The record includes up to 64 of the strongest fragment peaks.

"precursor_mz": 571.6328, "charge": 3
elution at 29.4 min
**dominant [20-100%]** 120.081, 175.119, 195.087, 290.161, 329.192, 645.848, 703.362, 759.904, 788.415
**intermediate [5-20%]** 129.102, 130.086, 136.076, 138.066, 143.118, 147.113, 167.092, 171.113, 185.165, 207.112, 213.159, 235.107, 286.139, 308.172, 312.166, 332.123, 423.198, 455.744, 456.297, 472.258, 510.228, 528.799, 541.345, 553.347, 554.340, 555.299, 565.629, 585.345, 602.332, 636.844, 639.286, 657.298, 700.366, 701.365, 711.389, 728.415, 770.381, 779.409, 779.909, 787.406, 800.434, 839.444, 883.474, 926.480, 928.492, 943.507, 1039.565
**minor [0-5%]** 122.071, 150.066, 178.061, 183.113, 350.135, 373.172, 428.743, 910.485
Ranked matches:
1) HGIDSFLSQGVSRPGR	99%
Monoisotopic mass: 1711.8754 Da
Precursor error: +0.7 ppm
Share of listed intensity explained: 78%
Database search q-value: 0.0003
Marked peaks:
120.08: immonium F
143.12: GI-28 internal
167.09: a2
171.11: GI internal
175.12: y1
195.09: b2
207.11: SF-28 internal
235.11: SF internal
286.14: GID internal
290.16: b3-18
308.17: b3
312.17: y3-17
329.19: y3
332.12: DSF-18 internal
350.14: DSF internal
373.17: GIDS internal
423.20: b4
428.74: y8^2
472.26: y9^2
510.23: b5
528.80: y10^2
555.30: y5-17
565.63: precursor-18^3
602.33: y11^2
636.84: y12-18^2
639.29: b6-18
645.85: y12^2
657.30: b6
703.36: y13^2
711.39: y7-17
728.42: y7
759.90: y14^2
770.38: b7
779.41: y15-18^2
779.91: y15-17^2
788.42: y15^2
839.44: y8-17
926.48: y9-17
943.51: y9
1039.57: y10-17

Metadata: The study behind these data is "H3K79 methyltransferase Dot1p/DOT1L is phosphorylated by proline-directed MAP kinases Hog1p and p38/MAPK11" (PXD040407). Sample source (organism): Saccharomyces cerevisiae. Experimental condition: material: purified Dot1p protein (gel band). The protease here was trypsin. The experiment used Q Exactive HF as its mass spectrometer.